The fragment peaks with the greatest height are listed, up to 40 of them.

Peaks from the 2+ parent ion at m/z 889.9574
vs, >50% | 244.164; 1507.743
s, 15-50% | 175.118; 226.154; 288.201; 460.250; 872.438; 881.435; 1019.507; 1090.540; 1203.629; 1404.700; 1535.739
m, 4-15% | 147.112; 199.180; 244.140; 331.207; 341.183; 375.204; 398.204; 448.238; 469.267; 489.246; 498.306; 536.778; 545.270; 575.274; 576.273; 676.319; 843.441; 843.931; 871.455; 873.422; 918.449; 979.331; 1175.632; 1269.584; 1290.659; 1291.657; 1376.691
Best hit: IIRDEQYTALSNMPK [99%]
Monoisotopic mass: 1777.9033 Da; Precursor mass error: -1.7 ppm; Share of listed intensity explained: 61%; Cleavages seen: 8 of 14; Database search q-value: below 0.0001; Protein match: Leucyl-cystinyl aminopeptidase (LNPEP, Q9UIQ6); Position in protein: 319-333; Taxon: Homo sapiens; Precursor neutral mass: 1777.900 Da; Order taken from the database: I1-D4, E5-T8
Assignments: 147.112: y1 | 244.164: y2 | 375.204: y3 | 489.246: y4 | 576.273: y5 | 498.306: b4 | 1019.507: b8 | 1090.540: b9 | 1203.629: b10 | 1290.659: b11 | 1404.700: b12 | 1535.739: b13 | 226.154: y2-H2O | 843.441: y8-H2O | 199.180: a2 | 1175.632: a10 | 1507.743: a13 | 881.435: p-NH3^2+ | 1291.657: b11 M+1

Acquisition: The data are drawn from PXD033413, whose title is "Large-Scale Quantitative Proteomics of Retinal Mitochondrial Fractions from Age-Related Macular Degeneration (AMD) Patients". Sample origin: Homo sapiens. Sample details: material: retinal pigment epithelium, organelle-enriched fraction; clinical group: early AMD (Minnesota Grading System stage 2). Protease used: trypsin. The experiment used Orbitrap Fusion Lumos as its mass spectrometer.